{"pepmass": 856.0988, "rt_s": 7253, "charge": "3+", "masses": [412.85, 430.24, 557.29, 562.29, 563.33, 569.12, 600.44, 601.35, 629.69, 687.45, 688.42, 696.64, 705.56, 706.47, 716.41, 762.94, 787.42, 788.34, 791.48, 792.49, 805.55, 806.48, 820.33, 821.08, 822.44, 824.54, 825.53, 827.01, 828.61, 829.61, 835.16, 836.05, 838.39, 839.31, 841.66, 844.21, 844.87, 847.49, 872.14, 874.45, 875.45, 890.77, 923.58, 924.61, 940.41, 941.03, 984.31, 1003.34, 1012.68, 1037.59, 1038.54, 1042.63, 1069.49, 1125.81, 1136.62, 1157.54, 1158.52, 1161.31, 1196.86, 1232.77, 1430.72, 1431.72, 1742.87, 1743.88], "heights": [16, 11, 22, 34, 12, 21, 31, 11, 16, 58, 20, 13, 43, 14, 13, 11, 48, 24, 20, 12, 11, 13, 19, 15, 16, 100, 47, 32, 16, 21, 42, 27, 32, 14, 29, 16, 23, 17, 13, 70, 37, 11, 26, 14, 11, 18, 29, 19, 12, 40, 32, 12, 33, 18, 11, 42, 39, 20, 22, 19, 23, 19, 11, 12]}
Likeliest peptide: (tmt)-W(diox)NPGASPADTGDVNVHSGIIAAR
Estimated confidence: 85%
Could also be: nothing close
Protein's organism: Mus musculus; Precursor neutral mass: 2565.275 Da; Residues the ladder does not order: W1-N2, P3-G4, P7-A8, T10-D12
Interpreted peaks: 412.85 -> y8++; 430.24 -> y4+; 562.29 -> b2+; 563.33 -> b2+ iso1; 569.12 -> y11++; 600.44 -> y6+; 601.35 -> y6+ iso1; 687.45 -> y7+; 696.64 -> y14-H2O++; 705.56 -> y14++; 716.41 -> b4+; 762.94 -> y15++; 787.42 -> b5+; 788.34 -> b5+ iso1; 806.48 -> y8-H2O+; 822.44 -> b14++; 824.54 -> y8+; 825.53 -> y8+ iso1; 872.14 -> b15++; 874.45 -> b6+; 875.45 -> b6+ iso1; 890.77 -> y18++; 923.58 -> y9+; 924.61 -> y9+ iso1; 940.41 -> b16++; 984.31 -> b17++; 1003.34 -> y21++; 1012.68 -> b18++; 1037.59 -> y10+; 1038.54 -> y10+ iso1; 1042.63 -> b8+; 1069.49 -> b19++; 1125.81 -> b20++; 1136.62 -> y11+; 1157.54 -> b9+; 1158.52 -> b9+ iso1; 1161.31 -> b21++; 1196.86 -> b22++; 1430.72 -> b12+; 1431.72 -> b12+ iso1; 1742.87 -> b15+; 1743.88 -> b15+ iso1

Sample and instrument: Material from Mus musculus was analysed. Proteins were subjected to digestion with trypsin. Acquisition: CID on Orbitrap Fusion Lumos. Fragment masses are of low resolution, good to about 0.5 m/z.